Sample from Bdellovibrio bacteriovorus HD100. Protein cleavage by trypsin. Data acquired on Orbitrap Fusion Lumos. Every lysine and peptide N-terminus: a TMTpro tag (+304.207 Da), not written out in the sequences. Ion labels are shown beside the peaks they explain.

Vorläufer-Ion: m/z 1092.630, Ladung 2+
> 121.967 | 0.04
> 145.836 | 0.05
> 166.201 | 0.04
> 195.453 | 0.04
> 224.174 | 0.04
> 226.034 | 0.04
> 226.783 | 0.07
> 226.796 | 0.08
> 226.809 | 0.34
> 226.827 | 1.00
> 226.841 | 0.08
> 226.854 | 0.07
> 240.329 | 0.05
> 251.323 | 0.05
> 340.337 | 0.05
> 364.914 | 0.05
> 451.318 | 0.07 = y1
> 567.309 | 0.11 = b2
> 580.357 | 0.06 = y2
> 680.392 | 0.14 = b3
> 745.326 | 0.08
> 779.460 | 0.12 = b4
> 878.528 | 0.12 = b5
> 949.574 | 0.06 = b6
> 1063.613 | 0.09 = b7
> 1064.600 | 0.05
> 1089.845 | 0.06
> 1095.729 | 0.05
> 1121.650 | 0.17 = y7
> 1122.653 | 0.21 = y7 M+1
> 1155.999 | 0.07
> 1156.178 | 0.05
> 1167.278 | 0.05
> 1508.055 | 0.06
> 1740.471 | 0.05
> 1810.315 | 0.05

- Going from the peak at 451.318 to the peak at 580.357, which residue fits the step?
  Here the gap is 129.039, a match for glutamate (E) with its residue mass of 129.043.

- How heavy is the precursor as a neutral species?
  The expression (m/z − 1.00728) × 2 evaluates to 2183.245 Da.

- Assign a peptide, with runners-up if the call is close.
  1. FDIVVANPPFSLEK - 0.99

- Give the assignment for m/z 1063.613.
  m/z 1063.613, ion b7, the first 7 residues (FDIVVAN), charge 1+.

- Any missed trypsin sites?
  No site was missed.